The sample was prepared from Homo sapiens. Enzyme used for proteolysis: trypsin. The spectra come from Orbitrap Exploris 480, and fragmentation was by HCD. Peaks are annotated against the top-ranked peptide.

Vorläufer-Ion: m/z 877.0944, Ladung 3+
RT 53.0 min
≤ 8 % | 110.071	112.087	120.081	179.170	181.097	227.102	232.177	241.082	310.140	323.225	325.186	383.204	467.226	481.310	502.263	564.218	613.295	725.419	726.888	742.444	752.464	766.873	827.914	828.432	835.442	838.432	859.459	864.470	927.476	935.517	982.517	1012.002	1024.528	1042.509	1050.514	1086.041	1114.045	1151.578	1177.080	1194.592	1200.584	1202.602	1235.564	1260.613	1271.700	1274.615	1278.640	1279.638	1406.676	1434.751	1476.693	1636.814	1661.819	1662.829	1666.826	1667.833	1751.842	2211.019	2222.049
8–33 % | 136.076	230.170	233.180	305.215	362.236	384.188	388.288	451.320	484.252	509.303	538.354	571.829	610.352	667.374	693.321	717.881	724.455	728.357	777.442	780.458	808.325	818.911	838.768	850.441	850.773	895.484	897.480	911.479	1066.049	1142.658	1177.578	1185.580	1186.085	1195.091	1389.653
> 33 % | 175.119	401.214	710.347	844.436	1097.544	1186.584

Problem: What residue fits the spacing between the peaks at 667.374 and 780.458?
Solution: The spacing of 113.084 matches leucine or isoleucine (L/I), whose residue mass is 113.084.

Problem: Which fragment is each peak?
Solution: {"175.119": "y1", "401.214": "y3", "808.325": "y6", "766.873": "y9++", "362.236": "b1", "509.303": "b2", "610.352": "b3", "667.374": "b4", "780.458": "b5", "895.484": "b6", "982.517": "b7", "1097.544": "b8", "1260.613": "b9", "1389.653": "b10", "911.479": "b11++", "1024.528": "b13++", "383.204": "y3-H2O", "384.188": "y3-NH3", "484.252": "y4-H3PO4", "564.218": "y4-H2O", "613.295": "y5-H3PO4", "710.347": "y6-H3PO4", "1142.658": "y7-H3PO4", "571.829": "y7-H3PO4++", "1271.700": "y8-H3PO4", "1434.751": "y9-H3PO4", "717.881": "y9-H3PO4++", "1636.814": "y11-H3PO4", "818.911": "y11-H3PO4++", "1751.842": "y12-H3PO4", "1012.002": "y15-H3PO4++", "1066.049": "b14-H3PO4++", "481.310": "a2", "752.464": "a5", "844.436": "precursor-H3PO4+++", "227.102": "internal PE", "725.419": "internal YEK(tmtpro)", "112.087": "Imm-R-NH3", "120.081": "Imm-F", "136.076": "Imm-Y", "305.215": "tag ion"}

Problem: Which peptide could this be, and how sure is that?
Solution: (tmtpro)-GFTGIDSDYEK(tmtpro)PET(ph)PER
Chance of being right: 0.99

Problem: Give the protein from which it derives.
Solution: Bifunctional 3'-phosphoadenosine 5'-phosphosulfate synthase 2 (PAPSS2, O95340), residues 174 to 190.

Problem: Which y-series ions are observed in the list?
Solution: y1, y3, y6 and y9.

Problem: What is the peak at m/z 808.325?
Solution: Identity of m/z 808.325: y6 - the last 6 residues (PETPER), charge 1+.

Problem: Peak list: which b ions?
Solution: b1, b2, b3, b4, b5, b6, b7, b8, b9, b10, b11 and b13.